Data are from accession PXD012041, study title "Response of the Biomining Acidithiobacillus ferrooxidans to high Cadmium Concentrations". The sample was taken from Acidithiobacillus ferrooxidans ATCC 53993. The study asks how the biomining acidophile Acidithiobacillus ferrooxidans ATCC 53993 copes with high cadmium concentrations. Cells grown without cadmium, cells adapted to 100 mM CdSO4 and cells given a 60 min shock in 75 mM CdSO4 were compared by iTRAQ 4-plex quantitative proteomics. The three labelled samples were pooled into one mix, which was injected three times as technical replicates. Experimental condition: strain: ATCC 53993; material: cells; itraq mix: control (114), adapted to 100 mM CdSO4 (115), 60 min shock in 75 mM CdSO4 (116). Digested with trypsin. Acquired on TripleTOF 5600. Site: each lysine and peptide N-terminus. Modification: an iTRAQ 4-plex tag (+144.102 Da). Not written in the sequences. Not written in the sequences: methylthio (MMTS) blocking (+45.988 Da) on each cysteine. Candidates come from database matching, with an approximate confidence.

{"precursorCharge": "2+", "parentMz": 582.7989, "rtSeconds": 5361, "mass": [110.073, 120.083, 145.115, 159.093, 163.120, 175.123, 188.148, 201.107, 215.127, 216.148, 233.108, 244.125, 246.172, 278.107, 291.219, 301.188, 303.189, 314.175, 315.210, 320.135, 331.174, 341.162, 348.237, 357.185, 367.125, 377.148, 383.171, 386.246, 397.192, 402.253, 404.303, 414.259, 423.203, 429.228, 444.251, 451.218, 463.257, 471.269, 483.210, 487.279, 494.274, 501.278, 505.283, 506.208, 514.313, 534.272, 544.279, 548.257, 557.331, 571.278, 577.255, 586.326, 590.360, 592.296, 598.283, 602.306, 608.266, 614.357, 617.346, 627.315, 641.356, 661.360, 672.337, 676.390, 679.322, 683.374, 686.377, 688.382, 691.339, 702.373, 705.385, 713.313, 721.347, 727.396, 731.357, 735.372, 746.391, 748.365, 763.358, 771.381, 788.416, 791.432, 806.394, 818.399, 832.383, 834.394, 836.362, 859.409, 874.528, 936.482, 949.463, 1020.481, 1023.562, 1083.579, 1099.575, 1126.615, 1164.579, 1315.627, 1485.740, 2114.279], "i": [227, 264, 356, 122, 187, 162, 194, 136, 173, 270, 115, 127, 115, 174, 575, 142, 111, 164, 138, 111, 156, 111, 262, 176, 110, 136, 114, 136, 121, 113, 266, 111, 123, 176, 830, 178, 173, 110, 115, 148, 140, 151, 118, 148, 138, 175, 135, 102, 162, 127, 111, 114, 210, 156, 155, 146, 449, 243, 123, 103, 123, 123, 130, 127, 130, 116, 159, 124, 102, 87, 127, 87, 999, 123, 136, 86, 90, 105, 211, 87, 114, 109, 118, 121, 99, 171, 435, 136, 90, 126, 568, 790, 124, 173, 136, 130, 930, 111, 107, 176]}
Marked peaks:
a1: 188.148
b1: 216.148
y4: 402.253
b3: 444.251
b4: 557.331
y6: 608.266
b5: 614.357
y7: 721.347
b6: 763.358
b7: 834.394
y8: 836.362
y9: 949.463
Best candidate: ALDIGCAVGR
Est. probability: 0.99
Mods: only the fixed ones; Calculated mass: 1163.5913 Da; Precursor mass error: -6.9 ppm; Explained intensity: 25%; Backbone bonds with an ion: 7 of 9; Observed mass: 1163.583 Da